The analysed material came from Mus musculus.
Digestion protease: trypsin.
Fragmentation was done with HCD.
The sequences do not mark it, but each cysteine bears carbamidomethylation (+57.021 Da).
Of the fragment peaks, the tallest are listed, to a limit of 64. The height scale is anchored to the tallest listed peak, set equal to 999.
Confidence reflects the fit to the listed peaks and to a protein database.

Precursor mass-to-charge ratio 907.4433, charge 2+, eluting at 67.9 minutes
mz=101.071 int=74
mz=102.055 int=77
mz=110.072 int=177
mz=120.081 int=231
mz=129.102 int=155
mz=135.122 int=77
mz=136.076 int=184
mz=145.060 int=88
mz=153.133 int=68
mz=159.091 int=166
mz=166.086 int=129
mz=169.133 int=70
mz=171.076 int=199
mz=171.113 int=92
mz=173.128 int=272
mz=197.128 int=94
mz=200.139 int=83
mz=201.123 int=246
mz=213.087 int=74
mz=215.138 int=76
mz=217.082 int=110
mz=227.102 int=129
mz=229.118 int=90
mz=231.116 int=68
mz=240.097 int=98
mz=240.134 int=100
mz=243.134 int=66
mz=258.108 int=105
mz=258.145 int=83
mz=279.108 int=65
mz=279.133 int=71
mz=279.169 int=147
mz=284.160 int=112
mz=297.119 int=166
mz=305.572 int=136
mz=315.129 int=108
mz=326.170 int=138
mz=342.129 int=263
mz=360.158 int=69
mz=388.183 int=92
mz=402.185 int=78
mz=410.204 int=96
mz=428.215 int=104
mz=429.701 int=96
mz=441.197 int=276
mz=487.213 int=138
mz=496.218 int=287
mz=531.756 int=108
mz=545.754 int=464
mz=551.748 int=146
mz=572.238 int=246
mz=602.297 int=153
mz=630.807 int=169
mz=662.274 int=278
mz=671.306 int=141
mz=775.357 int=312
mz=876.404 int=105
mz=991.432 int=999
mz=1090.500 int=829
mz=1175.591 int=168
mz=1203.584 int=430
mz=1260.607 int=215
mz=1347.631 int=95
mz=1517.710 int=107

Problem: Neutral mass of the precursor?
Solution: It is 1812.872 Da, since (m/z − 1.00728) × 2 gives that value.

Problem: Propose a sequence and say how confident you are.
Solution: RMNMEITDVLGSTSLF, probability 99%

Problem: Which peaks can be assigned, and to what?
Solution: imm(E) at 102.055, imm(F) at 120.081, int(GS) at 145.060, y1 at 166.086, int(LG) at 171.113, int(SL-CO) at 173.128, int(IT-H2O) at 197.128, int(SL) at 201.123, int(IT) at 215.138, int(TD) at 217.082, int(LGS-H2O) at 240.134, int(EI) at 243.134, int(LGS) at 258.145, y2 at 279.169, b8-H2O++ at 487.213, b8++ at 496.218, b9++ at 545.754, b10++ at 602.297, b11++ at 630.807, b5 at 662.274, b6 at 775.357, b7 at 876.404, b8 at 991.432, b9 at 1090.500, a10 at 1175.591, b10 at 1203.584, b11 at 1260.607, b12 at 1347.631, b14-H2O at 1517.710

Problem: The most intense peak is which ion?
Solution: For m/z 991.432, the assignment is b8: the first 8 residues (RMNMEITD), charge 1+.

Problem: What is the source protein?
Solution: Titin (Ttn, A2ASS6), residues 29791 to 29806.